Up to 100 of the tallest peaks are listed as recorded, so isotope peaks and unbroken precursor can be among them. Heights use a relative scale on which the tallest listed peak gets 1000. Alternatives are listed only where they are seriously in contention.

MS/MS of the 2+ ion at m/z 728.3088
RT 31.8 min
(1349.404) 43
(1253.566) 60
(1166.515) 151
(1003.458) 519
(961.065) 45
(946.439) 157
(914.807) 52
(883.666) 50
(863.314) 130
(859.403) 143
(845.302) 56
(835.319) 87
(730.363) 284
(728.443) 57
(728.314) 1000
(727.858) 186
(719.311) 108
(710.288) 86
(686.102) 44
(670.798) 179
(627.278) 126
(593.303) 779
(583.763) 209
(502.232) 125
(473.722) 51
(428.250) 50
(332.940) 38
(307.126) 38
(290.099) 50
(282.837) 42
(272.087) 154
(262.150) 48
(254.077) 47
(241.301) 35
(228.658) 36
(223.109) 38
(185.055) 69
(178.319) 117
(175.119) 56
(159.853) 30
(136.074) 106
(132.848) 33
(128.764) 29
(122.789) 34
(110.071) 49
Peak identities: y1 175.12, y2 262.15, y5 593.30, y6 730.36, y7 859.40, y8 946.44, y8²⁺ 473.72, y9 1003.46, y9²⁺ 502.23, y10 1166.52, y10²⁺ 583.76, y11 1253.57, y11²⁺ 627.28, y12²⁺ 670.80, b3 290.10, b8 863.31, b2-H2O 185.06, b3-H2O 272.09, b8-H2O 845.30, a8 835.32, precursor-H2O²⁺ 719.31, precursor²⁺ 728.31, immonium H 110.07, immonium Y 136.07
ID: DSSYGSEHPSFSR
Posterior probability: 0.99
Chemical formula: C61H86N18O24; Error: -2.2 ppm; Share of listed intensity explained: 81%; Backbone bonds with an ion: 10 of 12; Neutral mass: 1454.603 Da; Peptide ends: one end was not made by the enzyme; Stretches of unproven order: P9-F11

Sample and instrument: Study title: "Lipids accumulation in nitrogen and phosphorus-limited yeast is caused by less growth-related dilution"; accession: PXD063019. Organisms in this study: Yarrowia lipolytica and Rhodotorula toruloides. Conditions of this sample: strain: IFO0880; material: cells; method: label-free data-dependent acquisition, Orbitrap Fusion Lumos. Proteins were digested with trypsin. Note that fragmentation was by HCD.